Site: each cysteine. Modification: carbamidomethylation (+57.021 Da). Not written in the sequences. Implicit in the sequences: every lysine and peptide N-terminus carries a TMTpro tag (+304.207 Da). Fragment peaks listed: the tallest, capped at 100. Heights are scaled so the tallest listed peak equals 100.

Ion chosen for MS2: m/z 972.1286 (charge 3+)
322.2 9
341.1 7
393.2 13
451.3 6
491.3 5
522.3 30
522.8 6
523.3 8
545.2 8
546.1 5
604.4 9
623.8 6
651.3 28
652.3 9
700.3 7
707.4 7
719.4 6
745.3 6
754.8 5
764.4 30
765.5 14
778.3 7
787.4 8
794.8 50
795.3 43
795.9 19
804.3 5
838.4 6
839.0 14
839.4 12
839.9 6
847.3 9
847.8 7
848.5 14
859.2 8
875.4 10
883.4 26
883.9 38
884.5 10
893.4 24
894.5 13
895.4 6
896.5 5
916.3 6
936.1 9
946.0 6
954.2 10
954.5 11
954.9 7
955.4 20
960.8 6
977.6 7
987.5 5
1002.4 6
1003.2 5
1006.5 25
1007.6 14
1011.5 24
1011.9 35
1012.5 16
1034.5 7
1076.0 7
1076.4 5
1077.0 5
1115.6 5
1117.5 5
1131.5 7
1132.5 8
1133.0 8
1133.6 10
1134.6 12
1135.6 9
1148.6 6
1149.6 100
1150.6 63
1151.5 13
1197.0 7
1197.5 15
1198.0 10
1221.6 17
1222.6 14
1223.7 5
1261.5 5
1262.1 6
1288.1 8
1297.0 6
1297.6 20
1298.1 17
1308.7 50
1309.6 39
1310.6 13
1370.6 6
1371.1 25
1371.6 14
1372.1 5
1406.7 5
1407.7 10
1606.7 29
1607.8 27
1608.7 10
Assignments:
322.2: y2+
393.2: y3+
522.3: y4+
651.3: y5+
764.4: y6+
893.4: y7+
1006.5: y8+
1134.6: y9+
1221.6: y10+
1308.7: y11+
1407.7: y12+
883.4: y15++
491.3: b1+
604.4: b2+
719.4: b3+
848.5: b4+
977.6: b5+
1034.5: b6+
1149.6: b7+
1406.7: b9+
1606.7: b11+
847.3: b12++
955.4: b14++
1011.9: b15++
1076.0: b16++
1197.5: b18++
1261.5: b19++
1297.6: b20++
1371.1: b21++
875.4: y7-H2O+
1131.5: b7-H2O+
794.8: b11-H2O++
838.4: b12-H2O++
946.0: b14-H2O++
1002.4: b15-H2O++
1288.1: b20-H2O++
652.3: y5+ isotope
765.5: y6+ isotope
894.5: y7+ isotope
1007.6: y8+ isotope
1135.6: y9+ isotope
1150.6: b7+ isotope
1222.6: y10+ isotope
1309.6: y11+ isotope
1607.8: b11+ isotope
Call: WIDEEGDPCTVSSQLELEEAFR
Reliability: very high, 99%
Could also be: -
Precursor error: -0.8 ppm; Share of listed intensity explained: 63%; Bonds covered: 20 of 21; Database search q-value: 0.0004; From protein: Protein kinase C iota type (PRKCI, P41743); Residues: 70-91; Organism: Homo sapiens; Neutral mass: 2913.364 Da

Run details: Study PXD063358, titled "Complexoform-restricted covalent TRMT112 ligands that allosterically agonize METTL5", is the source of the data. The sample originates from Homo sapiens. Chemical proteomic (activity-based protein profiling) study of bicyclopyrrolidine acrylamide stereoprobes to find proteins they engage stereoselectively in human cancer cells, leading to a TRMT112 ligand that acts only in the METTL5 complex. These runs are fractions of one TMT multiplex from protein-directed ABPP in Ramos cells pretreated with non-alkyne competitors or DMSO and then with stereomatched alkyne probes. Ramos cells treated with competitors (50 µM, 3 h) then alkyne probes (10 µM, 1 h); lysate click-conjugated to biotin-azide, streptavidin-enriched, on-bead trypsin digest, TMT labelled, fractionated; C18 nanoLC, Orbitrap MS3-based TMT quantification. Sample details: strain: Ramos; material: cells; extract: streptavidin enrichment of probe-labelled proteins (protein-directed ABPP); method: TMT multiplex, MS3, Orbitrap; multiplexed conditions: DMSO or competitors FWG-1A, FWG-1B, FWG-2A, FWG-2B (50 µM, 3 h) followed by alkyne probes FWG-3A, FWG-3B, FWG-4A, FWG-4B (10 µM, 1 h); fraction: 05. The protease here was trypsin. MS2 fragmentation method: CID. Low-resolution MS/MS; allow 0.5 m/z on fragment masses.